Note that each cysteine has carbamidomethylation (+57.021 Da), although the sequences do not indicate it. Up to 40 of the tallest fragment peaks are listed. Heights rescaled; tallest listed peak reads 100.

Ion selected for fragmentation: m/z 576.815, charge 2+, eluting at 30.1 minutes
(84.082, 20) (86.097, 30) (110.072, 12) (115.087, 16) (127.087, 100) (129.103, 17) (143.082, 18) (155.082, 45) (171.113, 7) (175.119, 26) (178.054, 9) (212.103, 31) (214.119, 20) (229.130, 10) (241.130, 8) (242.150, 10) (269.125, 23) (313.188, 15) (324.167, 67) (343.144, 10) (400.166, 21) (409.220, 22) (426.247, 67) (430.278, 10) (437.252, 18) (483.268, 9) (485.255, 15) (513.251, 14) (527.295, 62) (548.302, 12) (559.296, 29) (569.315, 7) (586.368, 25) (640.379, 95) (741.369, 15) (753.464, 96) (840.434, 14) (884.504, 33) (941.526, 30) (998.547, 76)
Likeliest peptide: GPGGMLLTPGPR
Assignment confidence: 0.99
Modifications: none
Elemental formula: C50H85N15O14S
Calculated monoisotopic mass: 1151.6121 Da
Protein match: Cytochrome c domain-containing protein (NITINOP_3148, A0A0S4KY46)
Organism: Candidatus Nitrospira
Peak annotations: 86.097 immonium L/I, 127.087 a2, 155.082 b2, 175.119 y1, 212.103 b3, 241.130 a4, 269.125 b4, 343.144 int PGGM, 400.166 b5, 409.220 y4-NH3, 426.247 y4, 485.255 a6, 513.251 b6, 527.295 y5, 548.302 y11++, 569.315 int PGGMLL, 640.379 y6, 753.464 y7, 884.504 y8, 941.526 y9, 998.547 y10

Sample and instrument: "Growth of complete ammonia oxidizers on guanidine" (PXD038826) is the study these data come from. Source species: Candidatus Nitrospira inopinata. Proteins were subjected to digestion with trypsin. Acquisition details: instrument Q Exactive HF, fragmentation HCD.